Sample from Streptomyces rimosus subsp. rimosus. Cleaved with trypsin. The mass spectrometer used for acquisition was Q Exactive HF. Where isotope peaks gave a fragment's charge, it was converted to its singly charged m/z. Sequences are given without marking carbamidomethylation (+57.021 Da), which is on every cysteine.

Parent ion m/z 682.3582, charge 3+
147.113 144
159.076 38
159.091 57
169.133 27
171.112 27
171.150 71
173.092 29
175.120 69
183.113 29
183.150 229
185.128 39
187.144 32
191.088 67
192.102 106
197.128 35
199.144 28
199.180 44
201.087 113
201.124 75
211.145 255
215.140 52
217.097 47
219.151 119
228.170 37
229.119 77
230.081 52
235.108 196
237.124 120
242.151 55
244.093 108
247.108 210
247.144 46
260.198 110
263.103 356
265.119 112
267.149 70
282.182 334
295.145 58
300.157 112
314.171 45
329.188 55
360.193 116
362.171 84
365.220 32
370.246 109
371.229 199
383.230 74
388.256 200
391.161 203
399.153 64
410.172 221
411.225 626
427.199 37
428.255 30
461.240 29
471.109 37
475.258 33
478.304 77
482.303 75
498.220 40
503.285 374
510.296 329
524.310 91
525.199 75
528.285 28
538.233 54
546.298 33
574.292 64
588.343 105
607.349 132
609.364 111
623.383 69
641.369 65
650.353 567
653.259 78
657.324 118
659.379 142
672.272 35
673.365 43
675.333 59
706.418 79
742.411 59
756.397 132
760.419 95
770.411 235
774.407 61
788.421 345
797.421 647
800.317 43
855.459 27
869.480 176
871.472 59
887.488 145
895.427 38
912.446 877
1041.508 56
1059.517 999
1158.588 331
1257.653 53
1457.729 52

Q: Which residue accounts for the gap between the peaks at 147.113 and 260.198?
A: Difference 113.085, in line with leucine or isoleucine (L/I) (residue mass 113.084).

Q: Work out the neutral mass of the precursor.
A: Multiplying (m/z − 1.00728) by 3 gives a neutral mass of 2044.053 Da.

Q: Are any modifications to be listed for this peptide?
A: No modification to report.

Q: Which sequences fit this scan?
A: {"YTLPLAEVVFDFFDQLK": "confident, 99%"}

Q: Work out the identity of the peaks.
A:
- y1, 147.11
- internal VV-CO, 171.15
- internal AE-CO, 173.09
- internal LP-CO, 183.15
- internal LA, 185.13
- internal TL-CO, 187.14
- internal TL-H2O, 197.13
- internal VV, 199.14
- internal AE, 201.09
- internal EV-CO, 201.12
- internal LP, 211.15
- internal TL, 215.14
- internal VF-CO, 219.15
- internal EV, 229.12
- internal FD-CO, 235.11
- a2, 237.12
- internal QL, 242.15
- internal DQ, 244.09
- b2-H2O, 247.11
- internal VF, 247.14
- y2, 260.20
- internal FD, 263.10
- b2, 265.12
- internal FF-CO, 267.15
- internal PLA, 282.18
- internal FF, 295.15
- internal AEV, 300.16
- internal LAE, 314.17
- b3-H2O, 360.19
- internal VFD, 362.17
- y3-H2O, 370.25
- y3-NH3, 371.23
- y3, 388.26
- internal FDQ, 391.16
- internal FDF, 410.17
- internal PLAE, 411.23
- internal VVFD, 461.24
- b4, 475.26
- y4, 503.29
- internal PLAEV, 510.30
- internal DFFD, 525.20
- internal FFDQ, 538.23
- b5, 588.34
- internal PLAEVV, 609.36
- b6-H2O, 641.37
- y5, 650.35
- b6, 659.38
- b7-H2O, 770.41
- b7, 788.42
- y6, 797.42
- b8-H2O, 869.48
- b8, 887.49
- y7-NH3, 895.43
- y7, 912.45
- y8-H2O, 1041.51
- y8, 1059.52
- y9, 1158.59
- y10, 1257.65
- y12, 1457.73

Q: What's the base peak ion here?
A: m/z 1059.517, ion y8, the last 8 residues (FDFFDQLK), charge 1+.

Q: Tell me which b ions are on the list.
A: b2, b4, b5, b6, b7 and b8.

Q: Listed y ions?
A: y1, y2, y3, y4, y5, y6, y7, y8, y9, y10 and y12.

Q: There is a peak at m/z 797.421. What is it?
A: The ion at m/z 797.421 is y6, corresponding to the last 6 residues (FFDQLK), charge 1+.